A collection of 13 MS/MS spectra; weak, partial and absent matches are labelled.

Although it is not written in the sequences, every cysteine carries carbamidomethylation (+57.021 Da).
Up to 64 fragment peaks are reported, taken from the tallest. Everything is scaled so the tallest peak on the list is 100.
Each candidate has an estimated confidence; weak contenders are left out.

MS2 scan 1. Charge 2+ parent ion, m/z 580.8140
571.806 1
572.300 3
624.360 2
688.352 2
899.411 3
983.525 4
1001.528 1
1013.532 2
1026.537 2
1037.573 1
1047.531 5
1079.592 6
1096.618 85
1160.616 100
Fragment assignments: none
Likeliest peptide: unknown

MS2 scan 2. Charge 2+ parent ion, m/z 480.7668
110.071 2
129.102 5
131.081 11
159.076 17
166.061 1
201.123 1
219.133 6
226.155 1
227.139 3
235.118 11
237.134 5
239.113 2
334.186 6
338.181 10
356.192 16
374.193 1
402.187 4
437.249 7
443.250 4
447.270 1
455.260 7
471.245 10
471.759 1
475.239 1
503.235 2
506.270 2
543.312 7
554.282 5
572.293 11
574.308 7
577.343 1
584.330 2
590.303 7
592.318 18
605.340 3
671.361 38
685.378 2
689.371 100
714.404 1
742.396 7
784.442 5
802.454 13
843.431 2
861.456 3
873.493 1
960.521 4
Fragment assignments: 219.133 is y_2 +TV, 356.192 is y_3 +H, 455.260 is y_4 +V, 592.318 is y_5 +H, 689.371 is y_6 +P, 802.454 is y_7 +L, 873.493 is y_8 +A, 437.249 is y_8^2+, 159.076 is b_2 +SA, 506.270 is b_5 +LPH, 605.340 is b_6 +V, 742.396 is b_7 +H, 201.123 is y_2-H2O, 338.181 is y_3-H2O, 574.308 is y_5-H2O, 671.361 is y_6-H2O, 784.442 is y_7-H2O, 131.081 is a_2, 577.343 is a_6, 714.404 is a_7, 471.759 is p-H2O^2+, 960.521 is p, 235.118 is internal PH, 237.134 is internal HV, 239.113 is internal HT, 334.186 is internal PHV, 374.193 is internal HVH, 447.270 is internal LPHV, 471.245 is internal PHVH, 475.239 is internal HVHT, 572.293 is internal PHVHT, 110.071 is imm. H
Likeliest peptide: SALPHVHTV (prob. 99%)
PTMs: none; Backbone bonds with an ion: 7 of 8; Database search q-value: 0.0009; From protein: Tripeptidyl-peptidase 1 (TPP1, O14773)

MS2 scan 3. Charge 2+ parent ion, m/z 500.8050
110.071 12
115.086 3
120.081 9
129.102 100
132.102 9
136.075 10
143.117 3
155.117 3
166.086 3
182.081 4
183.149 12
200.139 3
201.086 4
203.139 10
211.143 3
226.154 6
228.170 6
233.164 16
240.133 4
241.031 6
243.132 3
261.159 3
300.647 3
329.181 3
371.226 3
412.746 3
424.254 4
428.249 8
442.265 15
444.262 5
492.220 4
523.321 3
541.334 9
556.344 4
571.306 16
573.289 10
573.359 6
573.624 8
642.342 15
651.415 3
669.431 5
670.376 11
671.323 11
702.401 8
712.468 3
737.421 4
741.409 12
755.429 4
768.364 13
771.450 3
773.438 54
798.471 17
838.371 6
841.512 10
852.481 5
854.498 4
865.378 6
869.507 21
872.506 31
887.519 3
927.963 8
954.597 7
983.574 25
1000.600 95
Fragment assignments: 132.102 is y_1 +L, 203.139 is y_2 +A, 573.359 is y_5 +KLE, 702.401 is y_6 +E, 773.438 is y_7 +A, 872.506 is y_8 +V, 228.170 is b_2 +KV, 428.249 is b_4 +AE, 556.344 is b_5 +K, 669.431 is b_6 +L, 798.471 is b_7 +E, 869.507 is b_8 +A, 755.429 is y_7-H2O, 854.498 is y_8-H2O, 211.143 is b_2-NH3, 651.415 is b_6-H2O, 852.481 is b_8-NH3, 841.512 is a_8, 1000.600 is p, 329.181 is internal AEK, 371.226 is internal EKL, 442.265 is internal AEKL
Likeliest peptide: KVAEKLEAL (prob. 99%)
PTMs: none; Backbone bonds with an ion: 8 of 8; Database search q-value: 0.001; From protein: Ran-specific GTPase-activating protein (RANBP1, P43487)

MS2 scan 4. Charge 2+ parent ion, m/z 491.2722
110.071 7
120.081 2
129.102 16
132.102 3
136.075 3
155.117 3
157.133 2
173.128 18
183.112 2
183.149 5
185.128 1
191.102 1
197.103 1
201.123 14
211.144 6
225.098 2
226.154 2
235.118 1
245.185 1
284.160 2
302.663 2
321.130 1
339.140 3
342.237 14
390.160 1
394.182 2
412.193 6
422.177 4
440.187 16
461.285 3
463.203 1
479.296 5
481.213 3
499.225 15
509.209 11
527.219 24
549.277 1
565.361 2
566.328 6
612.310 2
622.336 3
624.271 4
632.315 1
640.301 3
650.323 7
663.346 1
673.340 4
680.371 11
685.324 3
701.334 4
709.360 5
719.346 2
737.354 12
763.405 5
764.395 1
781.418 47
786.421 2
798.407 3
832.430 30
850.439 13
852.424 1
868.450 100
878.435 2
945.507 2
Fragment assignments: 132.102 is y_1 +L, 245.185 is y_2 +I, 342.237 is y_3 +P, 479.296 is y_4 +H, 566.328 is y_5 +S, 680.371 is y_6 +N, 781.418 is y_7 +T, 868.450 is y_8 +S, 201.123 is b_2 +IS, 640.301 is b_6, 737.354 is b_7 +P, 850.439 is b_8 +I, 461.285 is y_4-H2O, 663.346 is y_6-NH3, 763.405 is y_7-H2O, 764.395 is y_7-NH3, 183.112 is b_2-H2O, 284.160 is b_3-H2O, 719.346 is b_7-H2O, 832.430 is b_8-H2O, 173.128 is a_2, 612.310 is a_6, 709.360 is a_7, 183.149 is internal PI-CO, 197.103 is internal SH-CO, 211.144 is internal PI, 225.098 is internal SH, 235.118 is internal HP, 321.130 is internal NSH-H2O, 339.140 is internal NSH, 390.160 is internal STNS, 440.187 is internal TNSH, 110.071 is imm. H
Likeliest peptide: ISTNSHPIL (prob. 99%)
PTMs: none; Backbone bonds with an ion: 8 of 8; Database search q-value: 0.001; From protein: F-box only protein 11 (FBXO11, Q86XK2)

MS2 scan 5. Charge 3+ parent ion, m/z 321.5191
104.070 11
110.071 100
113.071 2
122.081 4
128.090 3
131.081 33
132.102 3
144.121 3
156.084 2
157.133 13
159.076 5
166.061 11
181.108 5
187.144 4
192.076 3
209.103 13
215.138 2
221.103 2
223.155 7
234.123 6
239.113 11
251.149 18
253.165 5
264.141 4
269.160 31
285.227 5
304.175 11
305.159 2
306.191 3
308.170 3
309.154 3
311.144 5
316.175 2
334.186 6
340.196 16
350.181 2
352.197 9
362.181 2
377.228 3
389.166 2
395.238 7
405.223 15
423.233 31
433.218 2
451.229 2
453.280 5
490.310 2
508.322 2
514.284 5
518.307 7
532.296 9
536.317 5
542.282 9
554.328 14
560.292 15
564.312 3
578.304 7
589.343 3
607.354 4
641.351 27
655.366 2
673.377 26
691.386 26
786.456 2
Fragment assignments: 132.102 is y_1 +L, 269.160 is y_2 +H, 340.196 is y_3 +A, 453.280 is y_4 +I, 554.328 is y_5 +T, 691.386 is y_6 +H, 159.076 is b_2 +SA, 251.149 is y_2-H2O, 536.317 is y_5-H2O, 673.377 is y_6-H2O, 786.456 is y_7-H2O, 131.081 is a_2, 181.108 is internal AH-CO, 187.144 is internal TI-CO, 209.103 is internal AH, 215.138 is internal TI, 221.103 is internal HT-H2O, 239.113 is internal HT, 334.186 is internal IHT-H2O, 352.197 is internal IHT, 423.233 is internal AIHT, 110.071 is imm. H
Likeliest peptide: SAIHTIAHL (prob. 99%)
PTMs: none; Backbone bonds with an ion: 7 of 8; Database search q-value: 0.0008; From protein: NADPH oxidase 2 (CYBB, P04839)

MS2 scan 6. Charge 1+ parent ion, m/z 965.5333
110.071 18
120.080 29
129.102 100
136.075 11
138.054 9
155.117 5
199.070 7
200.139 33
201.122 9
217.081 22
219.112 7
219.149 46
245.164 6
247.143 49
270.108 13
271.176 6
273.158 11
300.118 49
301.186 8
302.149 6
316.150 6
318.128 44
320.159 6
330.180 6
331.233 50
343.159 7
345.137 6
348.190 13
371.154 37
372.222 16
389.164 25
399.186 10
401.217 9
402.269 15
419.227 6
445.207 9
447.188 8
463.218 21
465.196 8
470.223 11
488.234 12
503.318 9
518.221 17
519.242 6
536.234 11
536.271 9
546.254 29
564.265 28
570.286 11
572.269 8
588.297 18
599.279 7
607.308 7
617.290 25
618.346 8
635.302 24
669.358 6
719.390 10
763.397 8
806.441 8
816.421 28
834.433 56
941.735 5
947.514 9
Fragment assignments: 331.233 is y_3 +KAL, 402.269 is y_4 +A, 503.318 is y_5 +T, 618.346 is y_6 +D, 719.390 is y_7 +T, 247.143 is b_2 +FV, 348.190 is b_3 +T, 463.218 is b_4 +D, 564.265 is b_5 +T, 635.302 is b_6 +A, 763.397 is b_7 +K, 834.433 is b_8 +A, 445.207 is b_4-H2O, 546.254 is b_5-H2O, 617.290 is b_6-H2O, 816.421 is b_8-H2O, 219.149 is a_2, 536.271 is a_5, 607.308 is a_6, 806.441 is a_8, 947.514 is p-H2O, 199.070 is internal TD-H2O, 200.139 is internal AK, 201.122 is internal VT, 217.081 is internal TD, 271.176 is internal AKA, 300.118 is internal TDT-H2O, 301.186 is internal TAK, 316.150 is internal VTD, 318.128 is internal TDT, 372.222 is internal TAKA, 389.164 is internal TDTA, 120.080 is imm. F
Likeliest peptide: FVTDTAKAL (prob. 99%)
PTMs: none; Backbone bonds with an ion: 7 of 8; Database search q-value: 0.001; From protein: Nicastrin (NCSTN, Q92542)

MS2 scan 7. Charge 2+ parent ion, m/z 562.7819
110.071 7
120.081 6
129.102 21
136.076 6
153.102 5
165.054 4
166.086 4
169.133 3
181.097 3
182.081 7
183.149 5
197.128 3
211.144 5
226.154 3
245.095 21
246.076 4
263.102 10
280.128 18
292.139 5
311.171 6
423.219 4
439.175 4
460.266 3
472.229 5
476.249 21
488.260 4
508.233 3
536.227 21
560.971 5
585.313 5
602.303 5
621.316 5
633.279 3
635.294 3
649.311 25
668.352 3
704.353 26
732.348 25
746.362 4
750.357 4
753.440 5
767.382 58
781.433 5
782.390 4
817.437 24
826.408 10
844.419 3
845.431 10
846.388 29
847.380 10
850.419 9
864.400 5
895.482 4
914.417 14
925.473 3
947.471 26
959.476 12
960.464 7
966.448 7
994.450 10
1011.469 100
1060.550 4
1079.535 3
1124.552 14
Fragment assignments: 166.086 is y_1 +F, 280.128 is y_2 +N, 476.249 is y_4 +PV, 767.382 is y_7 +PGH, 914.417 is y_8 +M(+15.99), 1011.469 is y_9 +P, 211.144 is b_2 +IP, 649.311 is b_6, 746.362 is b_7 +P, 845.431 is b_8 +V, 423.219 is b_8^2+, 959.476 is b_9 +N, 263.102 is y_2-NH3, 750.357 is y_7-NH3, 850.419 is y_8-CH4SO, 947.471 is y_9-CH4SO, 994.450 is y_9-NH3, 585.313 is b_6-CH4SO, 781.433 is b_8-CH4SO, 895.482 is b_9-CH4SO, 183.149 is a_2, 621.316 is a_6, 817.437 is a_8, 1124.552 is p, 169.133 is internal PV-CO, 197.128 is internal PV, 245.095 is internal PM(+15.99), 292.139 is internal PGH, 311.171 is internal PVN, 439.175 is internal M(+15.99)PGH, 488.260 is internal PGHPV, 536.227 is internal PM(+15.99)PGH, 602.303 is internal PGHPVN, 633.279 is internal PM(+15.99)PGHP, 110.071 is imm. H, 120.081 is imm. F
Likeliest peptide: IPM(+15.99)PGHPVNF (prob. 99%)
PTMs: oxidation on M3; Backbone bonds with an ion: 7 of 9; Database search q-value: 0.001; From protein: Ubiquitin-like modifier-activating enzyme ATG7 (ATG7, O95352)

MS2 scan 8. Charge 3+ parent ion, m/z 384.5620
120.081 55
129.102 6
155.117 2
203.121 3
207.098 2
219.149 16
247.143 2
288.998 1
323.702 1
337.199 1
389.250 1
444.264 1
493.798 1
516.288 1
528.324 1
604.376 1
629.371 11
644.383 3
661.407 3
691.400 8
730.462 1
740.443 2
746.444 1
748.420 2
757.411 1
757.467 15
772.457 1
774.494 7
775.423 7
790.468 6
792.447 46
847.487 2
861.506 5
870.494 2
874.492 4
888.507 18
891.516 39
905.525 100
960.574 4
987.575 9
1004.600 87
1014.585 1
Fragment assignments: 389.250 is y_3 +RTL, 323.702 is y_5^2+ +TR, 774.494 is y_6 +K, 905.525 is y_7 +M, 1004.600 is y_8 +V, 247.143 is b_2 +FV, 528.324 is y_4-NH3, 629.371 is y_5-NH3, 757.467 is y_6-NH3, 888.507 is y_7-NH3, 444.264 is y_7-H2O^2+, 987.575 is y_8-NH3, 493.798 is y_8-H2O^2+, 219.149 is a_2, 120.081 is imm. F
Likeliest peptide: FVMKTRRTL (prob. 99%)
PTMs: none; Backbone bonds with an ion: 5 of 8; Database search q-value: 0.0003; From protein: Guanine nucleotide-binding protein subunit beta-5 (GNB5, O14775)

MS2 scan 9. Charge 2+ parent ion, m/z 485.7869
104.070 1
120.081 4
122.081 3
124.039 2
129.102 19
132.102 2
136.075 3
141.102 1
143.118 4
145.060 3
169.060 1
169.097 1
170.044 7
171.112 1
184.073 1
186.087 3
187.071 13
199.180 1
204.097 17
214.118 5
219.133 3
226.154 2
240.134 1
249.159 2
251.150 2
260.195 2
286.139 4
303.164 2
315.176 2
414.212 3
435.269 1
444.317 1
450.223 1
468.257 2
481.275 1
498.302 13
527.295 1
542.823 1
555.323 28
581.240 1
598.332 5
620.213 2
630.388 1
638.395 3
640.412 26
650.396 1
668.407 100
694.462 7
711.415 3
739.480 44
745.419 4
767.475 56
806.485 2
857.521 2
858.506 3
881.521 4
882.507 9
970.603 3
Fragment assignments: 204.097 is y_2 +NA, 303.164 is y_3 +V, 498.302 is b_4, 555.323 is b_5 +G, 668.407 is b_6 +L, 767.475 is b_7 +V, 881.521 is b_8 +N, 186.087 is y_2-H2O, 187.071 is y_2-NH3, 286.139 is y_3-NH3, 481.275 is b_4-NH3, 650.396 is b_6-H2O, 640.412 is a_6, 739.480 is a_7, 143.118 is internal GL-CO, 171.112 is internal GL, 214.118 is internal VN
Likeliest peptide: RLIDGLVNA (prob. 98%)
PTMs: none; Backbone bonds with an ion: 5 of 8; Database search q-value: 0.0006; From protein: Transmembrane protein 94 (TMEM94, Q12767)

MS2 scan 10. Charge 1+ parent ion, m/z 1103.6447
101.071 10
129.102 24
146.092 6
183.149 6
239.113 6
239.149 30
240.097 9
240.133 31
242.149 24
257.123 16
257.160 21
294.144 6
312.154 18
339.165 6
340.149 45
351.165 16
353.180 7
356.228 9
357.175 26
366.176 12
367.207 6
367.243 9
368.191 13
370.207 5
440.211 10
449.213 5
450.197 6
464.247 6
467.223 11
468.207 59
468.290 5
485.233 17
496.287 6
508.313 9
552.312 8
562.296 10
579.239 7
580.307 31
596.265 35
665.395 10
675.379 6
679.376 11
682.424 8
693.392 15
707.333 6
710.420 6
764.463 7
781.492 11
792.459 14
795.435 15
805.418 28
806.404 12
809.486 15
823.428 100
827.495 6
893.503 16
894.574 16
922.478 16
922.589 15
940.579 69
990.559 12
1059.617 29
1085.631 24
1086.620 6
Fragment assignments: 893.503 is y_7, 990.559 is y_8 +P, 367.243 is b_3 +IPR, 496.287 is b_4 +E, 710.420 is b_6 +TL, 809.486 is b_7 +V, 580.307 is b_5-NH3, 693.392 is b_6-NH3, 792.459 is b_7-NH3, 183.149 is a_2, 468.290 is a_4, 682.424 is a_6, 781.492 is a_7, 1085.631 is p-H2O, 1086.620 is p-NH3
Likeliest peptide: IPRETLVLY (prob. 99%)
PTMs: none; Backbone bonds with an ion: 6 of 8; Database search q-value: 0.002; From protein: Cytochrome P450 20A1 (CYP20A1, Q6UW02)

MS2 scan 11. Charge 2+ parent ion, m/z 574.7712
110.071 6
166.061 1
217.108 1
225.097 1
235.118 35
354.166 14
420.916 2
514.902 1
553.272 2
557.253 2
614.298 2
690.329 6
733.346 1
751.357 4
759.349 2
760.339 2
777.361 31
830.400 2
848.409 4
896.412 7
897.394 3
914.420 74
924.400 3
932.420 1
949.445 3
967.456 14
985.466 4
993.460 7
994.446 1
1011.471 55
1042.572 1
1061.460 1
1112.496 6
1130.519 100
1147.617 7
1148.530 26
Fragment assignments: 553.272 is y_4, 690.329 is y_5 +H, 777.361 is y_6 +S, 914.420 is y_7 +H, 1011.471 is y_8 +P, 235.118 is b_2 +HP, 967.456 is b_8, 759.349 is y_6-H2O, 760.339 is y_6-NH3, 896.412 is y_7-H2O, 897.394 is y_7-NH3, 993.460 is y_8-H2O, 994.446 is y_8-NH3, 217.108 is b_2-H2O, 354.166 is b_3-H2O, 949.445 is b_8-H2O, 1148.530 is p, 225.097 is internal HS, 110.071 is imm. H
Likeliest peptide: HPHSHSQRY (prob. 99%)
PTMs: none; Backbone bonds with an ion: 6 of 8; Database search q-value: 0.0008; From protein: Zinc transporter ZIP6 (SLC39A6, Q13433)

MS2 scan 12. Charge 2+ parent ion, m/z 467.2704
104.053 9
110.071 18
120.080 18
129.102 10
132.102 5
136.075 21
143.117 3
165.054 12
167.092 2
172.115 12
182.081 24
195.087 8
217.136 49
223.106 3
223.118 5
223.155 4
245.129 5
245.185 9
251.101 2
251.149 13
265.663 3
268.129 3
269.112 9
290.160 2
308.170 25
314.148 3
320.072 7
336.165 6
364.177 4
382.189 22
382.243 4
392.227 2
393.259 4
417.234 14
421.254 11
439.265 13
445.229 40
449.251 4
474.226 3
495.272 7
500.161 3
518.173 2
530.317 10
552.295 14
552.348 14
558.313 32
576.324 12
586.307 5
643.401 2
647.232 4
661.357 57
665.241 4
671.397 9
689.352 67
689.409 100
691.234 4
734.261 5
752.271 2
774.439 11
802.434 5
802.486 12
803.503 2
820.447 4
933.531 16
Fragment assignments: 132.102 is y_1 +L, 245.185 is y_2 +I, 382.243 is y_3 +H, 439.265 is y_4 +G, 552.348 is y_5 +L, 689.409 is y_6 +H, 802.486 is y_7 +I, 245.129 is b_2 +MI, 382.189 is b_3 +H, 495.272 is b_4 +L, 552.295 is b_5 +G, 689.352 is b_6 +H, 802.434 is b_7 +I, 421.254 is y_4-H2O, 364.177 is b_3-H2O, 217.136 is a_2, 661.357 is a_6, 774.439 is a_7, 933.531 is p, 167.092 is internal GH-CO, 195.087 is internal GH, 223.155 is internal IH-CO, 251.149 is internal IH, 308.170 is internal HLG, 445.229 is internal HLGH, 104.053 is imm. M, 110.071 is imm. H
Likeliest peptide: MIHLGHIL (prob. 99%)
PTMs: none; Backbone bonds with an ion: 7 of 7; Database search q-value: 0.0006; From protein: Hematopoietic cell signal transducer (HCST, Q9UBK5)

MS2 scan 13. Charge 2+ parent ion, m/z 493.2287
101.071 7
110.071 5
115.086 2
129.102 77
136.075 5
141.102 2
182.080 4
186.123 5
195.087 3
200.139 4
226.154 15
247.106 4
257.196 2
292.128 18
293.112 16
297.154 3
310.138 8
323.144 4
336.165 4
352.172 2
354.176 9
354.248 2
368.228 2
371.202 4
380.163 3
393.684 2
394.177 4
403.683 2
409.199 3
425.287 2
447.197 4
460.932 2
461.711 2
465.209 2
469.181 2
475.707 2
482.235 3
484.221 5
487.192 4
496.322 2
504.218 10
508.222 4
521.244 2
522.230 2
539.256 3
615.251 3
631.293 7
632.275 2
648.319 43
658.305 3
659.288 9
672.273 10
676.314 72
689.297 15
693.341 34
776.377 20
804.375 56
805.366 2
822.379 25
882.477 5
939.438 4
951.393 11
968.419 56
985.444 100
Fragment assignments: 182.080 is y_1 +Y, 310.138 is y_2 +Q, 447.197 is y_3 +H, 504.218 is y_4 +G, 632.275 is y_5 +Q, 689.297 is y_6 +G, 409.199 is y_7^2+ +K, 297.154 is b_3 +(-17.03)-QGK, 354.176 is b_4 +G, 482.235 is b_5 +Q, 539.256 is b_6 +G, 676.314 is b_7 +H, 804.375 is b_8 +Q, 292.128 is y_2-H2O, 293.112 is y_2-NH3, 487.192 is y_4-NH3, 615.251 is y_5-NH3, 672.273 is y_6-NH3, 336.165 is b_4-H2O, 465.209 is b_5-NH3, 521.244 is b_6-H2O, 522.230 is b_6-NH3, 658.305 is b_7-H2O, 659.288 is b_7-NH3, 393.684 is b_8-H2O^2+, 394.177 is b_8-NH3^2+, 648.319 is a_7, 776.377 is a_8, 484.221 is p-H2O^2+, 985.444 is p, 323.144 is internal QGH, 371.202 is internal GKGQ, 380.163 is internal GQGH, 101.071 is imm. Q, 110.071 is imm. H, 136.075 is imm. Y
Likeliest peptide: (-17.03)-QGKGQGHQY (prob. 99%)
PTMs: cyclisation to pyroglutamate on the N-terminus; Backbone bonds with an ion: 7 of 8; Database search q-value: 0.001; From protein: E3 SUMO-protein ligase CBX4 (CBX4, O00257)

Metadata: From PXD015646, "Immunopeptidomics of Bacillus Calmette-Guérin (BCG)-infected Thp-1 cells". The workflow contained no protease digestion step. Instrument of acquisition: Orbitrap Fusion Lumos.